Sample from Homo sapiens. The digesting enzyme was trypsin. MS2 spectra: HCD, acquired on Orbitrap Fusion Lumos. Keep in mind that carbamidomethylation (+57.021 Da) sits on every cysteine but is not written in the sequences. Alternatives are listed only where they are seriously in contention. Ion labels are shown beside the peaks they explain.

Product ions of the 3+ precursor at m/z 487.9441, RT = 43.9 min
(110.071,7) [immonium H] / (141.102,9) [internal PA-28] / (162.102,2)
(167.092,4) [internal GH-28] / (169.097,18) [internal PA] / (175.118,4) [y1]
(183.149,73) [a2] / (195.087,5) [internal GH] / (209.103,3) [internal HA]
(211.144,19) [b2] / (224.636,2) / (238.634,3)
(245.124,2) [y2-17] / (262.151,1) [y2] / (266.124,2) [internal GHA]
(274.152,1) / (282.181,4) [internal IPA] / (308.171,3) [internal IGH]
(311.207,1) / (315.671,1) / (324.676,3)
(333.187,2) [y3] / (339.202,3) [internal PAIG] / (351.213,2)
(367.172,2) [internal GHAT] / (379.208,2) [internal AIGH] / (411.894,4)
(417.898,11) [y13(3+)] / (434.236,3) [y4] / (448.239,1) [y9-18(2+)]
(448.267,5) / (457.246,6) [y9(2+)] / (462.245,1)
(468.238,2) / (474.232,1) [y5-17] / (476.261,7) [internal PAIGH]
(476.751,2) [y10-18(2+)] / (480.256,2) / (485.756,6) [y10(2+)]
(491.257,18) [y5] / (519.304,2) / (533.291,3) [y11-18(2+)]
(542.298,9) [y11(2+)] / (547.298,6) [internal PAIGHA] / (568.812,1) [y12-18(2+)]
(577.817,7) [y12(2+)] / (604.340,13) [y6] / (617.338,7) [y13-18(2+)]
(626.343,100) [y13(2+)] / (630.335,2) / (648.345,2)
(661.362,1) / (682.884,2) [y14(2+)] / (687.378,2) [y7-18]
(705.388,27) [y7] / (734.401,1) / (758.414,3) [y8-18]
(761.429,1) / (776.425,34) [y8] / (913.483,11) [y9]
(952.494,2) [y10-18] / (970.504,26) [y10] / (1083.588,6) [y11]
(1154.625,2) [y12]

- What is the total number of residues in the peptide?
  Its length is 15 residues.

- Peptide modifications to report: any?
  No modification to report.

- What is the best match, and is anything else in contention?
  {"PIPAIGHATLGTASR": "99%"}